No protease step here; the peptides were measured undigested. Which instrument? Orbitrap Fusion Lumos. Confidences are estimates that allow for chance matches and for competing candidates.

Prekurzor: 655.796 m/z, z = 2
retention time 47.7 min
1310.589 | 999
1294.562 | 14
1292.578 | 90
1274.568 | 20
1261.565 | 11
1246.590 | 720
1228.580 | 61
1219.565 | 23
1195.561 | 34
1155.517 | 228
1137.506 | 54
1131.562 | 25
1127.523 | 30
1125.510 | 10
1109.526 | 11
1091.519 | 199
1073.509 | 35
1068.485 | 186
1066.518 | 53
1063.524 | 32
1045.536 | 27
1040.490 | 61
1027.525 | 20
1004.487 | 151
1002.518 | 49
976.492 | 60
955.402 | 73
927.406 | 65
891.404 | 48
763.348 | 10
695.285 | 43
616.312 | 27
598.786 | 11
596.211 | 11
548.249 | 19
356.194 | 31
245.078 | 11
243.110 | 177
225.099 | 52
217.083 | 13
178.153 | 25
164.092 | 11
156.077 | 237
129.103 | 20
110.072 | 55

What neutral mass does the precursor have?
Mass (neutral) 1309.577 Da, computed as (m/z − 1.00728) × 2.

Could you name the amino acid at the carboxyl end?
Histidine, written H.

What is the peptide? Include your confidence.
1) DEFRM(ox)PYLSH [near certain, 99%]

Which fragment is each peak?
156.077 [y1], 243.110 [y2], 356.194 [y3], 616.312 [y5], 763.348 [y6], 1066.518 [y8], 1195.561 [y9], 245.078 [b2], 548.249 [b4], 695.285 [b5], 955.402 [b7], 1068.485 [b8], 1155.517 [b9], 225.099 [y2-18], 1002.518 [y8-64], 1131.562 [y9-64], 891.404 [b7-64], 1004.487 [b8-64], 1091.519 [b9-64], 1137.506 [b9-18], 217.083 [a2], 927.406 [a7], 1040.490 [a8], 1127.523 [a9], 1310.589 [p], 110.072 [immonium H]

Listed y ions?
y1, y2, y3, y5, y6, y8 and y9.

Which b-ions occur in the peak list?
b2, b4, b5, b7, b8 and b9.

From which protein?
Double-stranded RNA-binding protein Staufen homolog 1 (STAU1, O95793), residues 401 to 410.